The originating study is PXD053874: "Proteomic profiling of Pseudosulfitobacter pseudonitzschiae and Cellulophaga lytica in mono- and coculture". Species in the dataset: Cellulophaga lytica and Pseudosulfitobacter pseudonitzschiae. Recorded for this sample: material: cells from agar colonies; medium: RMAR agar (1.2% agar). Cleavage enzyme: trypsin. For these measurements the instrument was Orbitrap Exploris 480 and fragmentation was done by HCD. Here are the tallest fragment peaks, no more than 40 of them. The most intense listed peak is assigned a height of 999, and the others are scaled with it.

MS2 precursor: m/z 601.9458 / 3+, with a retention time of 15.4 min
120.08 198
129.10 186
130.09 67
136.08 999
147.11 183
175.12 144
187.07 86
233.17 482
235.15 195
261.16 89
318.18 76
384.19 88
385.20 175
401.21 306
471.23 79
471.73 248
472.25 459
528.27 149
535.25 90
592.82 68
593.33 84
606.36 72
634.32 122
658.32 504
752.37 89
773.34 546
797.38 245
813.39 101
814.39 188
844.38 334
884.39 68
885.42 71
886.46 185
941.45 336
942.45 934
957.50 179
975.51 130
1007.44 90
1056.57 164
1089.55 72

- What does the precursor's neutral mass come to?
  Evaluating 3 × (m/z − 1.00728) gives 1802.816 Da.

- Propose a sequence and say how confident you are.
  #1 YVKNEYYADGEAPER, confident, 99%

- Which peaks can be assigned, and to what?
  imm. Y = 136.08; y7 = 773.34; y6 = 658.32; y4 = 472.25; y8 = 844.38; y3 = 401.21; b7-18^2 = 471.73; b6 = 797.38; a2 = 235.15; y1 = 175.12; b5 = 634.32; int KNEY = 535.25; y9 = 1007.44; y3-17 = 384.19; int AD = 187.07